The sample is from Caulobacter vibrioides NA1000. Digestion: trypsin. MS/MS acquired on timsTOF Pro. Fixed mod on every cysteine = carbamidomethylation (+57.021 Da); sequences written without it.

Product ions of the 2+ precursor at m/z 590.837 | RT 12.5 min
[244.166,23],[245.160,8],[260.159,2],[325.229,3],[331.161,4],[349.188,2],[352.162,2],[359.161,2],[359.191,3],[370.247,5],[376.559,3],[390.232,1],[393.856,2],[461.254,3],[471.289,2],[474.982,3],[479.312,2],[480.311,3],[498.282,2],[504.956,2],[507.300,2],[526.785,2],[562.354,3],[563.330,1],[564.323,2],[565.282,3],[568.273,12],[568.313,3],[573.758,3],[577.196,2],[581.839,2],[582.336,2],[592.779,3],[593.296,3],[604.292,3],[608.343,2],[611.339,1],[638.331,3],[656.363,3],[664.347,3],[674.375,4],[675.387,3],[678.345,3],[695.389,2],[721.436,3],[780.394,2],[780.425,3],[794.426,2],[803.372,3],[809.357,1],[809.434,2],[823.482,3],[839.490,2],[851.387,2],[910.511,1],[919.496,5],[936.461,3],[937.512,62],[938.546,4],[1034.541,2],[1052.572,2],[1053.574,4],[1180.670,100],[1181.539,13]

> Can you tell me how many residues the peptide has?
11 residues long.

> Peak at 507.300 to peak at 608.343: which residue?
It works out to 101.043, which fits threonine (T) (residue mass 101.048).

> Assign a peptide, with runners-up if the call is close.
KGAIHTLTDPK
Confidence: firm

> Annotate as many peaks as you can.
y2 244.166
y3 359.191
b4 370.247
a5 479.312
y9^2 498.282
b5 507.300
y10^2 526.785
prec-H2O^2 581.839
prec-NH3^2 582.336
b6 608.343
y6-H2O 656.363
y6 674.375
b7 721.436
b9-H2O 919.496
b9 937.512
y10 1052.572
prec 1180.670

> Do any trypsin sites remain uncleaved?
Yes, 1: after K1.

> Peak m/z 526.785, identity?
Identity of m/z 526.785: y10^2 - the last 10 residues (GAIHTLTDPK), charge 2+.

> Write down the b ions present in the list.
b4, b5, b6, b7 and b9.

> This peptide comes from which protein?
NADH-quinone oxidoreductase chain E (nuoE, A0A0H3C808), residues 189 to 199.